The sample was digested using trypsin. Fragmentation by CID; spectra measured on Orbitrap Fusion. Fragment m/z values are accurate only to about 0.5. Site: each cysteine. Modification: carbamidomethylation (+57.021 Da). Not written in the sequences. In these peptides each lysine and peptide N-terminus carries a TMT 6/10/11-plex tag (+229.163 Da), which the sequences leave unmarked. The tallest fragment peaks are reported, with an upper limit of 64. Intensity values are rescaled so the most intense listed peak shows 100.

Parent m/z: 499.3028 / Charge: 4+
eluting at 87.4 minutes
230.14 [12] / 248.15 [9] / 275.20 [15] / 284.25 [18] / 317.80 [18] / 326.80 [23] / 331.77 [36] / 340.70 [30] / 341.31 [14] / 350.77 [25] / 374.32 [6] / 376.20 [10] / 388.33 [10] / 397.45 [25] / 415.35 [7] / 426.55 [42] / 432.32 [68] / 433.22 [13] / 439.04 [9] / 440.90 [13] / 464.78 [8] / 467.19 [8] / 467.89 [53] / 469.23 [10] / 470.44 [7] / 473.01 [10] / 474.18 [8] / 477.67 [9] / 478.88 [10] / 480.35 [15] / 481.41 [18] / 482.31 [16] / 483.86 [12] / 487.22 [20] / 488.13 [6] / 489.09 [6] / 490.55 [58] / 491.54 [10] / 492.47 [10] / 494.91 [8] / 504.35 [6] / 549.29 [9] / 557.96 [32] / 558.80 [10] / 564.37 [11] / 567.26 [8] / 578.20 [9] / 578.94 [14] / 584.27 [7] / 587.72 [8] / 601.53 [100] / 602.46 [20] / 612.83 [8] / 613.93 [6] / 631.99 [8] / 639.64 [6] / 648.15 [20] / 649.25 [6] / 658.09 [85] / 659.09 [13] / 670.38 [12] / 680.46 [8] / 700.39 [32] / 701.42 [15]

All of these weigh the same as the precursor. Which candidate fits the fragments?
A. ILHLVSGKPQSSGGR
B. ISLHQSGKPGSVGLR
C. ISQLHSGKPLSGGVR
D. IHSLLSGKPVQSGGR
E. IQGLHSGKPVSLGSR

IHSLLSGKPVQSGGR, option D. b and y ions with a match: 4 for A, 6 for B, 3 for C, 19 for D and 4 for E.

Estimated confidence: 0.99
Peaks accounted for:
376.20 → y4
504.35 → y5
700.39 → y7
350.77 → y7(2+)
557.96 → y9(2+)
601.53 → y10(2+)
658.09 → y11(2+)
480.35 → b2
567.26 → b3
284.25 → b3(2+)
680.46 → b4
397.45 → b5(2+)
440.90 → b6(2+)
469.23 → b7(2+)
648.15 → b8(2+)
432.32 → b8(3+)
494.91 → parent-H2O(4+)
701.42 → y7 13C